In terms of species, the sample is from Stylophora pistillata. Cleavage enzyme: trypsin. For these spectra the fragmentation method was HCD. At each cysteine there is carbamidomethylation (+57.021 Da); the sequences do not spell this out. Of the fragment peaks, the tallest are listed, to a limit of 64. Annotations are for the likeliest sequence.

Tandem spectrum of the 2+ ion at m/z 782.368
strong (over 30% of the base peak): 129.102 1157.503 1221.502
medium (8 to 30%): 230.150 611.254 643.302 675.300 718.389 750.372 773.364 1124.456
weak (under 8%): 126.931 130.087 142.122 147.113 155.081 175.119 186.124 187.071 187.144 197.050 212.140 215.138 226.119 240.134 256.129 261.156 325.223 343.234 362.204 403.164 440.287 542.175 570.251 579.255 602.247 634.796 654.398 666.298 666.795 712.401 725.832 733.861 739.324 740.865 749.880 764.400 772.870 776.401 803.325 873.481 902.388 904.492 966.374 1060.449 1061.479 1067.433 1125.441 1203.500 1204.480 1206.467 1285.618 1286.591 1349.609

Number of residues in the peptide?
13 residues long.

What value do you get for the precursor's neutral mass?
Taking the proton mass 1.00728 off the m/z and then multiplying by 2 gives 1562.721 Da.

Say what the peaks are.
m/z 175.119: y1
m/z 803.325: y6
m/z 966.374: y7
m/z 1067.433: y8
m/z 1124.456: y9
m/z 1221.502: y10
m/z 611.254: y10++
m/z 1349.609: y11
m/z 675.300: y11++
m/z 725.832: y12++
m/z 215.138: b2
m/z 343.234: b3
m/z 440.287: b4
m/z 739.324: y6-CH4SO
m/z 902.388: y7-CH4SO
m/z 1060.449: y9-CH4SO
m/z 1157.503: y10-CH4SO
m/z 1203.500: y10-H2O
m/z 1204.480: y10-NH3
m/z 579.255: y10-CH4SO++
m/z 602.247: y10-H2O++
m/z 643.302: y11-CH4SO++
m/z 666.298: y11-H2O++
m/z 666.795: y11-NH3++
m/z 325.223: b3-H2O
m/z 187.144: a2
m/z 750.372: prec-CH4SO++
m/z 773.364: prec-H2O++
m/z 256.129: internal PGT

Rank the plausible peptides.
- ITKPGTYCYM(ox)GTR [very high, 99%]